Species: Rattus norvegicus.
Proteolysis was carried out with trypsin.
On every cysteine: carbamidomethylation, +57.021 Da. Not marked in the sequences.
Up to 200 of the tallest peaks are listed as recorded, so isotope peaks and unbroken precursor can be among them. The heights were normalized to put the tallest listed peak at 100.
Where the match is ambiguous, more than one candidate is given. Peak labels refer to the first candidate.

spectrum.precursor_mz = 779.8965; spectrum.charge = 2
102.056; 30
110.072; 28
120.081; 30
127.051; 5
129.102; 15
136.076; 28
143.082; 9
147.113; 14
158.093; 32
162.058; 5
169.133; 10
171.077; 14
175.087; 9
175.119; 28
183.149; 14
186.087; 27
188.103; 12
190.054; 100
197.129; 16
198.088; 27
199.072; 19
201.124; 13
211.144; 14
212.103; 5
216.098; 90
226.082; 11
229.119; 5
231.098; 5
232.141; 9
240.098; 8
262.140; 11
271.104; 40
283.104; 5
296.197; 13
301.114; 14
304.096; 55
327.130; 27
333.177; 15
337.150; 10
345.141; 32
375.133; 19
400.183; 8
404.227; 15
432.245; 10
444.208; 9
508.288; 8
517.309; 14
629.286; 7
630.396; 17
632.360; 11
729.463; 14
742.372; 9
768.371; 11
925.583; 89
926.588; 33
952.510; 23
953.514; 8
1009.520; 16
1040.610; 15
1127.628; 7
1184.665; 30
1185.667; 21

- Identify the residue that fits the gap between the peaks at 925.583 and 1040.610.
  The gap comes to 115.027. The residue that fits is aspartate (D), residue mass 115.027.

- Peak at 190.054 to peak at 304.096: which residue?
  Difference 114.042, in line with asparagine (N) (residue mass 114.043).

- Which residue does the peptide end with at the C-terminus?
  Residue: arginine (R).

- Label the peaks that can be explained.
  175.119 [y1 +R], 404.227 [y4 +SAA], 517.309 [y5 +I], 630.396 [y6 +I], 729.463 [y7 +V], 925.583 [y9 +PV], 1040.610 [y10 +D], 1184.665 [y12 +GS], 190.054 [b1 +(ac)-M(ox)], 304.096 [b2 +N], 375.133 [b3 +A], 158.093 [y1-17], 240.098 [b2-64], 162.058 [a1], 198.088 [int AGS-18], 216.098 [int AGS], 296.197 [int PVV], 926.588 [y9 M+1], 1185.667 [y12 M+1]

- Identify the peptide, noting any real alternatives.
    (ac)-M(ox)NAGSDPVVIISAAR 99%

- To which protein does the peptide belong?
  Acetyl-CoA acetyltransferase, cytosolic (Acat2, Q5XI22), residues 1 to 15 (other genes whose proteins hold it: 2).

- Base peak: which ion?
  m/z 190.054 = b1; the first residue (M), charge 1+.

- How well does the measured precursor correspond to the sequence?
  Theoretical m/z = 779.8983, thus error = -2.3 ppm.